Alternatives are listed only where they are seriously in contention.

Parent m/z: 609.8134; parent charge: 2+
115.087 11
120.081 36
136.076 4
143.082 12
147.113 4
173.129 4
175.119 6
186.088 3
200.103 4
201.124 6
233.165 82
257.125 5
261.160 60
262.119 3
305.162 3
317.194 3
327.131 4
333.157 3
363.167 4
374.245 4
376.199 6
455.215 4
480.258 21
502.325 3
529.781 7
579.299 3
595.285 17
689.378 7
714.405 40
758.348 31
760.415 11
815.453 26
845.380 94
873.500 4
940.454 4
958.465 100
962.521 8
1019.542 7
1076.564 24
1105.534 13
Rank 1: LFLSYDYAAR
Conf.: 0.99
Mods: none
Backbone bonds with an ion: 8 of 9
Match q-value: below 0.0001
Protein: Prenylcysteine oxidase 1 (Pcyox1, G3HXK8)
Organism: Cricetulus griseus
Observed mass: 1217.612 Da
Order not fixed by the main ion series: none
Fragment matches:
115.087 11 ?
120.081 36 immonium F
136.076 4 immonium Y
143.082 12 ?
147.113 4 ?
173.129 4 int. LS-CO
175.119 6 y1
186.088 3 ?
200.103 4 ?
201.124 6 int. LS
233.165 82 a2
257.125 5 ?
261.160 60 b2
262.119 3 ?
305.162 3 ?
317.194 3 y3
327.131 4 ?
333.157 3 ?
363.167 4 ?
374.245 4 b3
376.199 6 ?
455.215 4 ?
480.258 21 y4
502.325 3 ?
529.781 7 ?
579.299 3 ?
595.285 17 y5
689.378 7 ?
714.405 40 ?
758.348 31 y6
760.415 11 ?
815.453 26 ?
845.380 94 y7
873.500 4 ?
940.454 4 y8-H2O
958.465 100 y8
962.521 8 ?
1019.542 7 ?
1076.564 24 ?
1105.534 13 y9
Looks chimeric with: AAGGFTPDELLK (2+), giving b2 143.082, y1 147.113, b3 200.103, b4 257.125, y4 502.325, y6 714.405, y7 815.453, y8 962.521, y9 1019.542, y10 1076.564

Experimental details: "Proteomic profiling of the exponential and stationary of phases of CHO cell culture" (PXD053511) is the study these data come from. Taxonomy: Cricetulus griseus. Recorded for this sample: strain: CHO-K1GS (non-antibody producing); material: cell pellet; medium: CD FortiCHO with 4 mM L-glutamine; treatment: cycloheximide before harvest; dose: 100 µg/ml for 5 min; time: 96 h (exponential phase). The proteins were cleaved with trypsin. These are HCD spectra acquired on Orbitrap Eclipse.